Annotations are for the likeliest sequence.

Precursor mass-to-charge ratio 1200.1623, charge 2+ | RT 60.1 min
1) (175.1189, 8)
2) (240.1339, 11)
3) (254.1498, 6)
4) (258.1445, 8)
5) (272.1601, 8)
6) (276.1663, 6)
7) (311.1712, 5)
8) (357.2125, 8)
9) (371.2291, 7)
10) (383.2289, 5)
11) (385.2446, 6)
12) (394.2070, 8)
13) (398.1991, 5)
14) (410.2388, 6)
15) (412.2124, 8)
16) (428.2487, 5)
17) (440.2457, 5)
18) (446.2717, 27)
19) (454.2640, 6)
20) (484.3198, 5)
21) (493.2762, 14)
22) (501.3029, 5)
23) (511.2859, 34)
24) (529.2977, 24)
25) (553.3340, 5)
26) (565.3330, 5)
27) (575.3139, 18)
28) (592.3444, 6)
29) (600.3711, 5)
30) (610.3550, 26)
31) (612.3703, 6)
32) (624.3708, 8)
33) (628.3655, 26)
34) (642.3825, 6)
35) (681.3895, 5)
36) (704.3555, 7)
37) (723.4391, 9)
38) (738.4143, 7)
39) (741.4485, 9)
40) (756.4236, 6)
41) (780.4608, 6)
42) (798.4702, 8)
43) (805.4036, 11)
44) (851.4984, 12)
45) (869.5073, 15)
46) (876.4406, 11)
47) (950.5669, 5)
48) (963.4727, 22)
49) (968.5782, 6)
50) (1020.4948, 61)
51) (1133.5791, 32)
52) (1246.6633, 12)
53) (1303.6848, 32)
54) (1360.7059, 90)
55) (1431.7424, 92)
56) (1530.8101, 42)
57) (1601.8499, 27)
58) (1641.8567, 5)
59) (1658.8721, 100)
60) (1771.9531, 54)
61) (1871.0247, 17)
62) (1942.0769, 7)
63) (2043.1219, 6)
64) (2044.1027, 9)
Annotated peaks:
175.1189 y1
276.1663 y2
446.2717 y4
575.3139 y5
704.3555 y6
805.4036 y7
876.4406 y8
963.4727 y9
1020.4948 y10
1133.5791 y11
1246.6633 y12
1303.6848 y13
1360.7059 y14
1431.7424 y15
1530.8101 y16
1601.8499 y17
1658.8721 y18
1771.9531 y19
1871.0247 y20
2043.1219 y22
258.1445 b3
357.2125 b4
529.2977 b6
628.3655 b7
741.4485 b8
798.4702 b9
869.5073 b10
968.5782 b11
1641.8567 y18-NH3
240.1339 b3-H2O
440.2457 b5-H2O
511.2859 b6-H2O
610.3550 b7-H2O
723.4391 b8-H2O
780.4608 b9-H2O
851.4984 b10-H2O
950.5669 b11-H2O
501.3029 a6
600.3711 a7
254.1498 internal-VTA-H2O
272.1601 internal-VTA
371.2291 internal-VTAV
385.2446 internal-IVTA
Peptide matches:
1) GSIVTAVIGAVAGGLLGSATEEGLTR 99%
Formula: C103H179N29O36
Precursor mass error: +1.4 ppm
Intensity explained: 87%
Cleavages seen: 21 of 25
Residues the ladder does not order: G1-I3, T5-A6, G23-L24

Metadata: Protein digestion was performed with trypsin. The peptides were measured on Q Exactive.